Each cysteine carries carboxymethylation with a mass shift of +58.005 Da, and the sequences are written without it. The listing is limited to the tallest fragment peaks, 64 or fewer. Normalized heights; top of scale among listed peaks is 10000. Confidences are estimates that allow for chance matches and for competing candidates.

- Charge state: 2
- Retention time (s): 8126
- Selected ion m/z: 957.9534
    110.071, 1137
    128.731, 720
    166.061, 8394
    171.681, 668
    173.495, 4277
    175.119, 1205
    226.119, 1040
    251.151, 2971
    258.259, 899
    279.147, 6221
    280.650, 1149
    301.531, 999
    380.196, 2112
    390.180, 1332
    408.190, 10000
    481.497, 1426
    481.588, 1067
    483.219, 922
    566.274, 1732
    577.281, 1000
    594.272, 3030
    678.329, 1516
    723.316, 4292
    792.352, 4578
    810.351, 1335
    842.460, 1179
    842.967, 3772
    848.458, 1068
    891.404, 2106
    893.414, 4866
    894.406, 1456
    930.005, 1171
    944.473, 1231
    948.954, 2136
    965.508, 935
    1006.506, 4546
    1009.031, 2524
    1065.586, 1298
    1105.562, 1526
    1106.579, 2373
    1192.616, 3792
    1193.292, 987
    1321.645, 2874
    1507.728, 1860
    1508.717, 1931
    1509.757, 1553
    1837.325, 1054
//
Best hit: (fo)-HIEWESVLTNTAGCLR (90%)
Mods: formylation on the N-terminus
Elemental formula: C82H127N23O28S
Intensity explained: 63%
Backbone bonds with an ion: 11 of 15
Source protein: Catenin delta-1 (CTNND1, O60716)
Species: Homo sapiens
Fragment annotation:
b3	408.190
b1	166.061
b2	279.147
y8	893.414
y9	1006.506
b5	723.316
y11	1192.616
b4	594.272
a2	251.151
y12	1321.645
prec-18(2+)	948.954
a3	380.196
b7-18	891.404
y13	1507.728
a4	566.274
y10	1105.562
y6	678.329
b6	810.351
b3-18	390.180
y1	175.119
immonium H	110.071
y5	577.281

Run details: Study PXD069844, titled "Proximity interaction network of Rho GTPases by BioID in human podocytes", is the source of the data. The specimen is from Homo sapiens. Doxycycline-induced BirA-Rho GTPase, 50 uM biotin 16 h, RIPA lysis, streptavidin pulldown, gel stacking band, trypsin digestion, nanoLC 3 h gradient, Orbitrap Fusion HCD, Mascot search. Experimental condition: material: immortalized podocytes, streptavidin pulldown; treatment: BioID bait Cdc42; genotype: wild type. The enzyme used for digestion was trypsin. Measurements were performed with Orbitrap Fusion as the instrument.